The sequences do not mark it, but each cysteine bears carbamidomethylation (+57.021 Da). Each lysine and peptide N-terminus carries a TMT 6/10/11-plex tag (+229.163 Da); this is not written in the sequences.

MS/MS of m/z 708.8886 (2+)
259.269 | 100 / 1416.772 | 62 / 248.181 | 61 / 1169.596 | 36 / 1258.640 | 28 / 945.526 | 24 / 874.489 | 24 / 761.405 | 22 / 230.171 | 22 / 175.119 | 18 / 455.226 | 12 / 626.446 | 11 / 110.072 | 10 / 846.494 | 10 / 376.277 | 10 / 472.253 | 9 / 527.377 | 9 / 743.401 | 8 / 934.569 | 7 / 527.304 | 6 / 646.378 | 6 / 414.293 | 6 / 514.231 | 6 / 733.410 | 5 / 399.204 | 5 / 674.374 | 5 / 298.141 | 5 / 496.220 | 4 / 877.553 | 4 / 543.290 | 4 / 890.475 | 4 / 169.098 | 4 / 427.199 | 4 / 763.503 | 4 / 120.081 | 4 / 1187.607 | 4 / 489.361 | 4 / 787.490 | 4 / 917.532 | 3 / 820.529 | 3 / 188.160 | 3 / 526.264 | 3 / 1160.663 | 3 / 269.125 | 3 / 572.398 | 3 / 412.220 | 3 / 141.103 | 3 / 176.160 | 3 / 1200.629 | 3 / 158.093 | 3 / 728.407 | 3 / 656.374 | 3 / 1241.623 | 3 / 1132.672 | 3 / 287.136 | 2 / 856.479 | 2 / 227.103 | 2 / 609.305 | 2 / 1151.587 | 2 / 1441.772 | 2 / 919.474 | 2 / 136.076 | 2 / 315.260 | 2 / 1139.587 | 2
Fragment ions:
  120.081 immonium F
  158.093 y1-17
  175.119 y1
  230.171 cleaved tag
  287.136 y2-17
  298.141 int. PAE
  315.260 a1
  455.226 y4-17
  472.253 y4
  526.264 y5-17
  527.304 b3
  543.290 y5
  646.378 a4
  656.374 y6
  674.374 b4
  733.410 a5
  743.401 y7
  761.405 b5
  846.494 a6
  856.479 b6-18
  874.489 b6
  890.475 y8
  917.532 a7
  945.526 b7
  1416.772 precursor
Best match: LN[Ammonia-loss]SFSLAPAER
Certainty: 35%
Runners-up: LN[Ammonia-loss]SFSIAPAER 35%
Measured neutral mass: 1415.763 Da

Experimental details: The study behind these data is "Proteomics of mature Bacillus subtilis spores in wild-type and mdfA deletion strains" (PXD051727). The analysed material came from Bacillus subtilis PY79. The sample: strain: PY79; material: mature spores; extract: high pH reversed-phase peptide fraction; fraction: 6. Proteolytic enzyme: trypsin. Instrument: Orbitrap Fusion.